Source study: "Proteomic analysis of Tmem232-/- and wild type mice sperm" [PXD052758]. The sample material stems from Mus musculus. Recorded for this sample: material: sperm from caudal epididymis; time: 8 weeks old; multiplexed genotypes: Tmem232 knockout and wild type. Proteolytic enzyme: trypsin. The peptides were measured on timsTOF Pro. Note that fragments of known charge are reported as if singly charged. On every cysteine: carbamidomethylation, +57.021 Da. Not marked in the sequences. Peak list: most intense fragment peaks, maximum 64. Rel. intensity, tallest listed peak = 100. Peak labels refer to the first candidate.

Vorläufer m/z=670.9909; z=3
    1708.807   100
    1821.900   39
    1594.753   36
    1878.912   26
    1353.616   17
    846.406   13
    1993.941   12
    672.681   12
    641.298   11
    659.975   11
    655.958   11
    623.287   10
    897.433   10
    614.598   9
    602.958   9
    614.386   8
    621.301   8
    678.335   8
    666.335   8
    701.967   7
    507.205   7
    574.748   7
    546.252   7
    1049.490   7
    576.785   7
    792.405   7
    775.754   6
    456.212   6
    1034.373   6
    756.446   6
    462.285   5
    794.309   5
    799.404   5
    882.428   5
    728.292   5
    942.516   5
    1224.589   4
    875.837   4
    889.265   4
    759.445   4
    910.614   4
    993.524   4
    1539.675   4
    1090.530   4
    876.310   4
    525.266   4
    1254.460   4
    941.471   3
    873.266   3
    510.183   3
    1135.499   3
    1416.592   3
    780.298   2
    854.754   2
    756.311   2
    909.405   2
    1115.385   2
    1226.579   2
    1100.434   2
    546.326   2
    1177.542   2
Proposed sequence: unassigned
Neutral mass: 2009.951 Da